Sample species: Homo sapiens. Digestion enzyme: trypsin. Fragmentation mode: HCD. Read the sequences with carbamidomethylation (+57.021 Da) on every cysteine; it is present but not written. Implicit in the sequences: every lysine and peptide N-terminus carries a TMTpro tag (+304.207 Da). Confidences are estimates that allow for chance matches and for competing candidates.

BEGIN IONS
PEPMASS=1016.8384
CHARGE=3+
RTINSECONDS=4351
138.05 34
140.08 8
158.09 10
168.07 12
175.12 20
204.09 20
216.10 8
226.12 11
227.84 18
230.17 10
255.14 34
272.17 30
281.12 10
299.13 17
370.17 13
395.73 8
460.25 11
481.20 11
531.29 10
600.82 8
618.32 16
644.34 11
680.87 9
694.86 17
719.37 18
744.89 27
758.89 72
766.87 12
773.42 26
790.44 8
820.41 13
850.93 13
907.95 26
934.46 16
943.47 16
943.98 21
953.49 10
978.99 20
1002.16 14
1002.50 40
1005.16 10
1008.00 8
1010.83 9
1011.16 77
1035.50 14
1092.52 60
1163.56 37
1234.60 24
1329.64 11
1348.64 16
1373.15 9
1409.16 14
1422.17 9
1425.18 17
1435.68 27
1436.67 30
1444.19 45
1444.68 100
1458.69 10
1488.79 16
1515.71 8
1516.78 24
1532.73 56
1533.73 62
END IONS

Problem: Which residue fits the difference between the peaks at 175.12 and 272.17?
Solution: The separation is 97.05, consistent with proline (P) at residue mass 97.05.

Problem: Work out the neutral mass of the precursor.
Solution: Evaluating 3 × (m/z − 1.00728) gives 3047.493 Da.

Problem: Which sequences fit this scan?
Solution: SQNRPQGQSTQPSNAAGTNTTSASTPR
Reliability: near certain

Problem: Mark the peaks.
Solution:
1011.16 → precursor-NH3 3+
758.89 → b11 2+
1533.73 → y16 M+1
1092.52 → y11
1532.73 → y16
1163.56 → y12
255.14 → y2-NH3
1436.67 → y15 M+1
272.17 → y2
1435.68 → y15
907.95 → b14 2+
773.42 → b4-NH3
1516.78 → b11
1234.60 → y13
943.98 → b15 2+ M+1
978.99 → b16 2+
175.12 → y1
719.37 → y7
694.86 → b10 2+
299.13 → internal PSN
934.46 → y9
943.47 → b15 2+
618.32 → y6
1348.64 → y14
1035.50 → y10
820.41 → y8
850.93 → b13 2+
370.17 → internal PSNA
766.87 → y16 2+
1329.64 → b24-H2O 2+
644.34 → b9 2+
226.12 → internal PQ
460.25 → y4
158.09 → y1-NH3
281.12 → internal PSN-H2O
531.29 → y5
1010.83 → precursor-H2O 3+
790.44 → b4
1515.71 → y16-NH3
600.82 → b8 2+
216.10 → internal QS
395.73 → b4 2+

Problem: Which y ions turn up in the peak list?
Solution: y1, y2, y4, y5, y6, y7, y8, y9, y10, y11, y12, y13, y14, y15 and y16.